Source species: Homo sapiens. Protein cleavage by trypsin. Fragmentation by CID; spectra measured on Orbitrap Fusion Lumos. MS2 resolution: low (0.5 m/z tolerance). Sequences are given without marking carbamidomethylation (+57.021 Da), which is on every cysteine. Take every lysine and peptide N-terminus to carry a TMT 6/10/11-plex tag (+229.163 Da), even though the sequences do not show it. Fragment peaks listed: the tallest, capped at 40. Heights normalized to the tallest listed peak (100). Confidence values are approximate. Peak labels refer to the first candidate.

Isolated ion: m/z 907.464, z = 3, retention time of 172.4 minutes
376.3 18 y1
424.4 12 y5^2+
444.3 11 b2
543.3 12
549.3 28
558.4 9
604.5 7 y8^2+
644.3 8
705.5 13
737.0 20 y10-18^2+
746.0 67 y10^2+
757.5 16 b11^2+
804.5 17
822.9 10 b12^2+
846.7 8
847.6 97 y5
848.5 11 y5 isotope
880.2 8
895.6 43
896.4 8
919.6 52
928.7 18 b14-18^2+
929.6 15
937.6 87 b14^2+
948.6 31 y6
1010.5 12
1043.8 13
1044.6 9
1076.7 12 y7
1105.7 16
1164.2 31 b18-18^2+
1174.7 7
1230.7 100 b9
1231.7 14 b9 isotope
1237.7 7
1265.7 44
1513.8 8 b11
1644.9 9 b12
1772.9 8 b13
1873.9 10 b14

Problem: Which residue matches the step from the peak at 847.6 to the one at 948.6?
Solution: gap=101.0; residue=threonine (T); residue mass=101.0

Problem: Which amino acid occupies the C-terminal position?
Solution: K, that is, lysine.

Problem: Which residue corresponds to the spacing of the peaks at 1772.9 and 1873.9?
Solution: Delta = 101.0; match: threonine (T) (residue mass 101.0).

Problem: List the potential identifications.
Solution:
#1 TLPM(ox)QIDGEPWMQTPCTIK [99%]

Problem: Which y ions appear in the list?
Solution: y1, y5, y6, y7, y8 and y10.

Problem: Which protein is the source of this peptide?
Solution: Diacylglycerol kinase alpha (DGKA, P23743), residues 692 to 710.